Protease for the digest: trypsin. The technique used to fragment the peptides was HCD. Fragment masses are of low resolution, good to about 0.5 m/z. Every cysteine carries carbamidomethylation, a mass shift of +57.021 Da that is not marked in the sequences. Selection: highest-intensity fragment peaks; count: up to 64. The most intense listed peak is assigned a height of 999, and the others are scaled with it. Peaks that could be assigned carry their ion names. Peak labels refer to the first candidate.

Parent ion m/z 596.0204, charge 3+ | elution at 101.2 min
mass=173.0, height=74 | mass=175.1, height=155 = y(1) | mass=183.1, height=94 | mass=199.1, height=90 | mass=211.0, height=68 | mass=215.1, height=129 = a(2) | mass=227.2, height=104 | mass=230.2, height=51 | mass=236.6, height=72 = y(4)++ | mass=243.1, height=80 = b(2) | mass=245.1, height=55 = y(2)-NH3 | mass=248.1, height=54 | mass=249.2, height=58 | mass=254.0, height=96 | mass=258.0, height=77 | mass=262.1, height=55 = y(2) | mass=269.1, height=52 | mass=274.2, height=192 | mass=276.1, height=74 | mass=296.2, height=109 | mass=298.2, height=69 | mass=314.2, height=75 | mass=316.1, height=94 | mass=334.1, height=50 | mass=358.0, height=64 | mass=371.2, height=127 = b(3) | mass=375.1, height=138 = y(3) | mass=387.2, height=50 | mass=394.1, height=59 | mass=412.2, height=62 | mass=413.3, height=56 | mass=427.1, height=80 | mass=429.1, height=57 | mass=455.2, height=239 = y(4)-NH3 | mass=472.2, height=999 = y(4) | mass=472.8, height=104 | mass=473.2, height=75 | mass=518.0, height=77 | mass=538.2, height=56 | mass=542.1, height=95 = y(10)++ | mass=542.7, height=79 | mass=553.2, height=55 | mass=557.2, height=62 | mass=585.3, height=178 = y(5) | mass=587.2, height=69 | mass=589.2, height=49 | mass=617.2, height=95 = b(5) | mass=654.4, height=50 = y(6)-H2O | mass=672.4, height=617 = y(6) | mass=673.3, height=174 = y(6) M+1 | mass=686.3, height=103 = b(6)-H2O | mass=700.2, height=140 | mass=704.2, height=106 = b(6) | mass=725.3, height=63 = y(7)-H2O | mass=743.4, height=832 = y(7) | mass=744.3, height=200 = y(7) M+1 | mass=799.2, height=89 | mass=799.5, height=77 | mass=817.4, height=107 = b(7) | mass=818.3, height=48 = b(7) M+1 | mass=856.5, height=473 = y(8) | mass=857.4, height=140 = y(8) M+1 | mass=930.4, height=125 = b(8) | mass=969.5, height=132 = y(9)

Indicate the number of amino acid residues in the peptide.
It has 16 residues.

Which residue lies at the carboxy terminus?
R, arginine.

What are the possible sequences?
LEQFVSILIASIPLSR
Confidence in the match: 99%

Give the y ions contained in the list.
y1, y2, y3, y4, y5, y6, y7, y8, y9 and y10.

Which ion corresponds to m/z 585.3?
That's y(5) at m/z 585.3, in other words the last 5 residues (IPLSR), charge 1+.